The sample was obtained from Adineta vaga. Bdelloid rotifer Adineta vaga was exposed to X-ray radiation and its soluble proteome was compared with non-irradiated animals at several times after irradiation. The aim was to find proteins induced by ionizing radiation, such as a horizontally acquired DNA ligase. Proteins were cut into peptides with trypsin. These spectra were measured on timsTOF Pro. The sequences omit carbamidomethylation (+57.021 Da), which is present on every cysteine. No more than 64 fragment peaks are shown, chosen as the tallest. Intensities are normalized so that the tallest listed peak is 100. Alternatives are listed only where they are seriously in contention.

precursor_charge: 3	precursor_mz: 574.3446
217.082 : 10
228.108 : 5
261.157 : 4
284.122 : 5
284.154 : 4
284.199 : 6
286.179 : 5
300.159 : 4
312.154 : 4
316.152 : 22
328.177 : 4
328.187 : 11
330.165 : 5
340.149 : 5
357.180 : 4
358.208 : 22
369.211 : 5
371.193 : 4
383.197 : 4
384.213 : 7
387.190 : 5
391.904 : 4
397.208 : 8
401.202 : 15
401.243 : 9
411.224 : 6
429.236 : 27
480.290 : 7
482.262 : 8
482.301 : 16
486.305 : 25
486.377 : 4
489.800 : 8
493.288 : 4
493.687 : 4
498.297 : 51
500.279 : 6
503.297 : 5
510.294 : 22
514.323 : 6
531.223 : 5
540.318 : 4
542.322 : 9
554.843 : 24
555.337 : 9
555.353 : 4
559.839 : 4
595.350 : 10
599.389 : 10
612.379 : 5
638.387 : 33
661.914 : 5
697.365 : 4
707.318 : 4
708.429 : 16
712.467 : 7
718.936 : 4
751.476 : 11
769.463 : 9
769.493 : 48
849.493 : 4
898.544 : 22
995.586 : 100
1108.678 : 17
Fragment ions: 217.082 -> internal-TD, 261.157 -> y2, 284.199 -> internal-GLL, 286.179 -> b3, 300.159 -> internal-Q[Deamidated]GL, 312.154 -> internal-LTD-H2O, 316.152 -> internal-TDV, 328.187 -> internal-DVL, 330.165 -> internal-LTD, 358.208 -> y3, 383.197 -> b4-H2O, 397.208 -> internal-LPQ[Deamidated]G, 401.202 -> b4, 429.236 -> internal-LTDV, 482.262 -> b5-H2O, 486.305 -> y4, 498.297 -> y9^2+, 500.279 -> b5, 510.294 -> internal-PQ[Deamidated]GLL, 554.843 -> y10^2+, 595.350 -> b6-H2O, 599.389 -> y5, 638.387 -> internal-PQ[Deamidated]GLLK, 708.429 -> b7-H2O, 712.467 -> y6, 769.493 -> y7, 898.544 -> y8, 995.586 -> y9, 1108.678 -> y10
Call: ALTDVLLPQ[Deamidated]GLLKPNK (very strong, 99%)
Mods: deamidation on Q9
Chemical formula: C79H137N19O23
Monoisotopic mass: 1720.0135 Da
Precursor mass error: -0.9 ppm
Explained intensity: 73%
Cleavages seen: 12 of 15
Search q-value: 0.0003
Measured neutral mass: 1720.012 Da
Order not shown by the fragments: A1-T3, N15-K16